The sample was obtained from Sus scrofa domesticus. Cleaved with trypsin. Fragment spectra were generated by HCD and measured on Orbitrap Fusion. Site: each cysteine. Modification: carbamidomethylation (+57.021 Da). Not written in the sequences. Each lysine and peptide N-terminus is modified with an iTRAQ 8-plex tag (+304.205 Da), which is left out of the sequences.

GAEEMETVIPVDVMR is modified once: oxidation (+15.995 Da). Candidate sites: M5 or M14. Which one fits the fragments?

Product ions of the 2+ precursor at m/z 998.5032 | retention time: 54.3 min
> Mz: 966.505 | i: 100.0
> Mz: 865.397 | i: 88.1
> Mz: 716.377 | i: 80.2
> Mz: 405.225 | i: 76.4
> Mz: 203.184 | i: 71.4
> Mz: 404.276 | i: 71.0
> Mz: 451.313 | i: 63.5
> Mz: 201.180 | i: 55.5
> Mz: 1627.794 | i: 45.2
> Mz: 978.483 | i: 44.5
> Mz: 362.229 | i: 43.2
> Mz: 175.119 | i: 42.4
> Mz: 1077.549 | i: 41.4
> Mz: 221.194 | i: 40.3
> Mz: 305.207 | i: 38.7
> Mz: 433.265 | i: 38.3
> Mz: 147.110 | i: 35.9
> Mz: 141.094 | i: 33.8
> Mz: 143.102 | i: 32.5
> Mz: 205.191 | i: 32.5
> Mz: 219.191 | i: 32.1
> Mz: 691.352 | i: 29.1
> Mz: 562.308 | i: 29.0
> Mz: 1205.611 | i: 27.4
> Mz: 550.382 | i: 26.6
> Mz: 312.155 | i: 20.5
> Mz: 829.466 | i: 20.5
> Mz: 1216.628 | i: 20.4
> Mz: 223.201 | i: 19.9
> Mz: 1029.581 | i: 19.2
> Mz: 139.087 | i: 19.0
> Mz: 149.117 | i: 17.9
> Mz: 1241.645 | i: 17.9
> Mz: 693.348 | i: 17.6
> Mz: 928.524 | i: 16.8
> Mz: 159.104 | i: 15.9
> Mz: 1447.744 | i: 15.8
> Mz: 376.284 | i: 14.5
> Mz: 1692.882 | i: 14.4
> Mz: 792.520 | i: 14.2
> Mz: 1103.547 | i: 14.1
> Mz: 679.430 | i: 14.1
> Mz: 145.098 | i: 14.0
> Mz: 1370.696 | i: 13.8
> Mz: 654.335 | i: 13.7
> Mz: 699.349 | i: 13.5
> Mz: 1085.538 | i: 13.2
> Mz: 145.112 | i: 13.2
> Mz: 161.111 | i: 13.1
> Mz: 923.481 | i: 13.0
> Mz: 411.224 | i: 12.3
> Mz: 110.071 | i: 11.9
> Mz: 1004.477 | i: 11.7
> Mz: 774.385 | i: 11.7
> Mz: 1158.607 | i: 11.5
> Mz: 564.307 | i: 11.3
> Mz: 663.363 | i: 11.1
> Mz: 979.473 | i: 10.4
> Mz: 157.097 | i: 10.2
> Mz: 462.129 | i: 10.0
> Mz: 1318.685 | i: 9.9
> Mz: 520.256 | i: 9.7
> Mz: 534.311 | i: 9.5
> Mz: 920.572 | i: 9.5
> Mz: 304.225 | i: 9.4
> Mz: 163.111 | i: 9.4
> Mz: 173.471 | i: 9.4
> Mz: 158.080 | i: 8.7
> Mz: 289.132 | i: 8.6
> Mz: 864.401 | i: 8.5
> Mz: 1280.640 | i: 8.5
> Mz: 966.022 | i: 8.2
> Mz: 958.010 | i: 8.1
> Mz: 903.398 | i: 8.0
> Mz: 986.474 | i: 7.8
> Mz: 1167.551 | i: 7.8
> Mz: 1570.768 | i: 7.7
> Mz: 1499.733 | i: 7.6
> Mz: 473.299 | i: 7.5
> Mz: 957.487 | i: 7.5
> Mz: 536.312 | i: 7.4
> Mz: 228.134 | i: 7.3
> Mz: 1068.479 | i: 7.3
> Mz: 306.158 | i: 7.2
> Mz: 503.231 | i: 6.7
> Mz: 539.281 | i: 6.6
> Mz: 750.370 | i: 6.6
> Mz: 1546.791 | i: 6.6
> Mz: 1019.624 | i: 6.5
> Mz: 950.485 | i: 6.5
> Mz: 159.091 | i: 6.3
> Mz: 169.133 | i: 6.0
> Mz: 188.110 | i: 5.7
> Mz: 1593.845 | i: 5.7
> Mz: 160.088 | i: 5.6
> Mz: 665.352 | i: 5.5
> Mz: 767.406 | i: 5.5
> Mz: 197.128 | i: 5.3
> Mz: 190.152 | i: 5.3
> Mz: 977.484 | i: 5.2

The assignment to M5 agrees with y3 at 405.225, y6 at 716.377 and y7 at 829.466, while the assignment to M14 does not. Site = M5; peptide = GAEEM[Oxidation]ETVIPVDVMR.

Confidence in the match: 99%
Peak identities: 966.505 [p-CH4SO 2+], 716.377 [y6], 405.225 [y3], 362.229 [b1], 175.119 [y1], 433.265 [b2], 691.352 [b4], 562.308 [b3], 312.155 [int PVD], 829.466 [y7], 1216.628 [b9-CH4SO], 1029.581 [y9], 1241.645 [y11-CH4SO], 928.524 [y8], 1103.547 [b8-CH4SO], 1370.696 [y12-CH4SO], 699.349 [y6-NH3], 411.224 [int PVDV], 1004.477 [b7-CH4SO], 774.385 [b5-CH4SO], 1158.607 [y10], 663.363 [a4], 520.256 [y4], 534.311 [a3], 289.132 [y2-NH3], 1280.640 [b9], 1167.551 [b8], 1570.768 [y14-CH4SO], 1499.733 [y13-CH4SO], 1068.479 [b7], 306.158 [y2], 503.231 [y4-NH3]
Probable co-eluting peptide: VCEGDIVQLEVK/2 at m/z 999.06, with 451.313 [y1], 550.382 [y2], 564.307 [b2], 679.430 [y3], 693.348 [b3], 750.370 [b4], 865.397 [b5], 920.572 [y5], 978.483 [b6], 1077.549 [b7], 1205.611 [b8], 1318.685 [b9], 1447.744 [b10], 1593.845 [y11]